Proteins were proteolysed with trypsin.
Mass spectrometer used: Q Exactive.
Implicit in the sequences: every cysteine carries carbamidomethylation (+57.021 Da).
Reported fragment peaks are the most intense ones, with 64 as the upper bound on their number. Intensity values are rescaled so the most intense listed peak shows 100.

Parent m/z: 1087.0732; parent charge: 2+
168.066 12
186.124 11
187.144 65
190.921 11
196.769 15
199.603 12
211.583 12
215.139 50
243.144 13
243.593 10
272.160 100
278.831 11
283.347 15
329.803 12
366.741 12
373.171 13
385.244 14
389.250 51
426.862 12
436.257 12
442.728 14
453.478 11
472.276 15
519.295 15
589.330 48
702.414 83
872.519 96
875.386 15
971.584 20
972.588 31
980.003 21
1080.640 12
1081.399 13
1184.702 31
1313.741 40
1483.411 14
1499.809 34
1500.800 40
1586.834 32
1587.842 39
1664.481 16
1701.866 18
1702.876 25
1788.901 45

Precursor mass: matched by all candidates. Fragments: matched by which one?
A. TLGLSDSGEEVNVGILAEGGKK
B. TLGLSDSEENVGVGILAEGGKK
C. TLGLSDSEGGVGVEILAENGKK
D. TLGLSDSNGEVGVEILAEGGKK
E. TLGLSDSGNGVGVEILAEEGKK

(A)

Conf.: 99%
Peaks accounted for: 389.250 y4+, 589.330 y6+, 702.414 y7+, 872.519 y9+, 971.584 y10+, 1184.702 y12+, 1313.741 y13+, 1499.809 y15+, 1586.834 y16+, 1701.866 y17+, 1788.901 y18+, 980.003 y20++, 215.139 b2+, 272.160 b3+, 385.244 b4+, 472.276 b5+, 187.144 a2+, 186.124 GK internal, 243.144 GGK internal, 373.171 GLSD internal, 1500.800 y15+ iso1, 1587.842 y16+ iso1, 1702.876 y17+ iso1